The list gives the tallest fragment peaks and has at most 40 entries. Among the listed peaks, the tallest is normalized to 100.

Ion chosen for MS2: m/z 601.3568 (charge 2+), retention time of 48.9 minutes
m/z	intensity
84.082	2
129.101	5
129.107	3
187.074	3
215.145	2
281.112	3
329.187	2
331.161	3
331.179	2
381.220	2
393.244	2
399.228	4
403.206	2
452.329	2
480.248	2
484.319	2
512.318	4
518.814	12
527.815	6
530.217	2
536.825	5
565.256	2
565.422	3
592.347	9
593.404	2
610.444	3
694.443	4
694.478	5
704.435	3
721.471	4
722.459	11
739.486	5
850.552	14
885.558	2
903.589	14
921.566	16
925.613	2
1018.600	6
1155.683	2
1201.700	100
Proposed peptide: EIRLPLKADF
Estimated probability: 99%
Modifications: none
Formula: C56H92N14O15
Calculated mass: 1200.6867 Da
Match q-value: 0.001
From protein: Anillin (ANLN, Q9NQW6)
Protein positions: 808-817
Order taken from the database: I2-R3, P5-L6
Matched peaks: 84.082: imm. K-17, 281.112: y(2), 381.220: b(3)-18, 399.228: b(3), 480.248: y(4), 512.318: b(4), 518.814: b(9)^2+, 527.815: y(9)-18^2+, 536.825: y(9)^2+, 592.347: precursor-18^2+, 704.435: b(6)-18, 722.459: b(6), 850.552: b(7), 903.589: b(8)-18, 1018.600: b(9)-18, 1201.700: precursor

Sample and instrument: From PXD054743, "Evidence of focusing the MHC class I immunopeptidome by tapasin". organism=Homo sapiens. Sample details: strain: LCL 721.220; material: B-lymphoblast cell line; genotype: HLA-B*44:05 with tapasin; extract: MHC class I immunoaffinity purified peptides, acid eluted; fraction: 4. Which protease was used? None; the peptides were measured undigested. Recorded on TripleTOF 5600.